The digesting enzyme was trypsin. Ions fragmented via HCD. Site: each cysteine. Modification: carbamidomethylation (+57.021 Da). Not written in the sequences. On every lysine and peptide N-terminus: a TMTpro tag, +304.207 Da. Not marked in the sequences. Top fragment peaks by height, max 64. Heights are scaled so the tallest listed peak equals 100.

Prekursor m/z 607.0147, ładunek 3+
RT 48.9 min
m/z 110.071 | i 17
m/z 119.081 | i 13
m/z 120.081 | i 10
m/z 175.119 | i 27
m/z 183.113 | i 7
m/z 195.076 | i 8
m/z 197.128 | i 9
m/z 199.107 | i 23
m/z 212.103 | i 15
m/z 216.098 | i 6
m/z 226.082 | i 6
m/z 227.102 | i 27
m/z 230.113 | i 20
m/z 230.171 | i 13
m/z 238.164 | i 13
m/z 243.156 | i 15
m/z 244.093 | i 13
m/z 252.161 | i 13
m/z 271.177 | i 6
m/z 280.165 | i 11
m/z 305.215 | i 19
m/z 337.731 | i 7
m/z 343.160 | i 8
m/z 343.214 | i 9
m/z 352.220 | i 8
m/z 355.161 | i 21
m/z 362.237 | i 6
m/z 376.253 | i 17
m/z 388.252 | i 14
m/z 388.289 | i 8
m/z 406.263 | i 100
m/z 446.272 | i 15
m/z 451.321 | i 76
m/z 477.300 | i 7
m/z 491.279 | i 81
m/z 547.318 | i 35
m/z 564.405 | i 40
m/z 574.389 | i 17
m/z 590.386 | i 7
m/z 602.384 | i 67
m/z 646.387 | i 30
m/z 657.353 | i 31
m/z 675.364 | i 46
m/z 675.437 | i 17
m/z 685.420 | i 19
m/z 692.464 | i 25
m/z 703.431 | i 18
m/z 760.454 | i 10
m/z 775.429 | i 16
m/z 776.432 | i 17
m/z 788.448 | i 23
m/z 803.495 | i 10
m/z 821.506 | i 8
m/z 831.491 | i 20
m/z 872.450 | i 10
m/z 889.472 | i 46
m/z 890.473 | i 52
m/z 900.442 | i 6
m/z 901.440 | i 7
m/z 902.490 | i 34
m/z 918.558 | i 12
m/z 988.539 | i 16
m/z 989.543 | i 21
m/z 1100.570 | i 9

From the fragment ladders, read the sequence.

In neutral form, the 3+ precursor at m/z 607.0147 has a mass of 1818.022 Da.

From the C-terminus, the y series, with water plus one proton (19.018) as its origin:
y1 175.119: +156.101 = R
y? 446.272: +271.153 = a gap, left open
y? 547.318: +101.046 = T
y? 646.387: +99.069 = V
y? 775.429: +129.042 = E
y? 889.472: +114.043 = N
y? 988.539: +99.067 = V
MH+ minus the last y ion: 830.49 = a gap, left open

The b-ion series, read from the N-terminus, with a start of 1.007 (one proton):
b1 406.263: +405.256 = T with the terminal +304.21
b3 602.384: +196.121 = a gap that may be P + V (this step gives no order)
b4 703.431: +101.047 = T
b5 831.491: +128.060 = Q

So far the sequence reads T[196.121]TQVNEVT[271.153]R, with masses in place of the unread parts.

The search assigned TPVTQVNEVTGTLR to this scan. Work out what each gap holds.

196.121 Da is PV, whose residues add up to 196.121.
271.153 Da is GTL, whose residues add up to 271.153.
Total: 1818.017 Da calculated, 1818.022 Da from the precursor.

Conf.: 99%
Assignments: b1 = 406.263, b3 = 602.384, y8 isotope = 890.473, y8 = 889.472, y5 = 547.318, y6 = 646.387, y1 = 175.119, b5 = 831.491, b4-18 = 685.420, intact tag = 305.215, b4 = 703.431, a4 = 675.437, a3 = 574.389, y9 = 988.539, y7 = 775.429, y4 = 446.272, y8-17 = 872.450, a5 = 803.495, int(VNE) = 343.160, y2-17 = 271.177